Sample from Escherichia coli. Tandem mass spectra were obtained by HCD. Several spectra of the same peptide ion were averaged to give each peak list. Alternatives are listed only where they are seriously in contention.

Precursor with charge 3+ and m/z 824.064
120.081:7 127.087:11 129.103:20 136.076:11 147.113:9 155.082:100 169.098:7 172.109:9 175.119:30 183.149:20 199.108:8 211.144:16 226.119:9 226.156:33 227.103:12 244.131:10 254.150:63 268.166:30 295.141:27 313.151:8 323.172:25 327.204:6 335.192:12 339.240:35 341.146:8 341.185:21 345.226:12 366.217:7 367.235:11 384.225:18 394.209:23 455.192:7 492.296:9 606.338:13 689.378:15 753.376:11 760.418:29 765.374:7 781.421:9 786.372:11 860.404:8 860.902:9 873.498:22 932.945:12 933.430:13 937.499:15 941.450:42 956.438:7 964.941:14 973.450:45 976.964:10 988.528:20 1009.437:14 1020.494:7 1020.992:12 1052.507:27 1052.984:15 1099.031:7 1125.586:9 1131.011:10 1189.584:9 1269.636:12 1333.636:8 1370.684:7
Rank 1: IPGVSAPENNGTGSHDLAM(ox)NFGIR 99%
Mods: oxidation on M19
Theoretical neutral mass: 2469.1707 Da
Bonds covered: 14 of 23
Taxon: Escherichia coli
Residues whose order the peaks leave open: S5-A6, P7-E8, N9-T12, G13-S14, H15-D16, L17-A18, G22-I23
Assigned peaks: {"175.119": "y1", "345.226": "y3", "492.296": "y4", "606.338": "y5", "753.376": "y6", "937.499": "y8", "1189.584": "y10", "1333.636": "y12", "860.404": "y16²⁺", "973.450": "y18²⁺", "786.372": "y23³⁺", "211.144": "b2", "268.166": "b3", "367.235": "b4", "932.945": "b19²⁺", "689.378": "y6-CH4SO", "760.418": "y7-CH4SO", "873.498": "y8-CH4SO", "988.528": "y9-CH4SO", "1125.586": "y10-CH4SO", "1269.636": "y12-CH4SO", "1370.684": "y13-CH4SO", "941.450": "y18-CH4SO²⁺", "964.941": "y18-NH3²⁺", "183.149": "a2", "339.240": "a4", "226.119": "int GVS-H2O", "244.131": "int GVS", "254.150": "int PGV", "341.146": "int PEN", "341.185": "int PGVS", "455.192": "int PENN", "120.081": "imm F", "860.902": "y16²⁺ iso1"}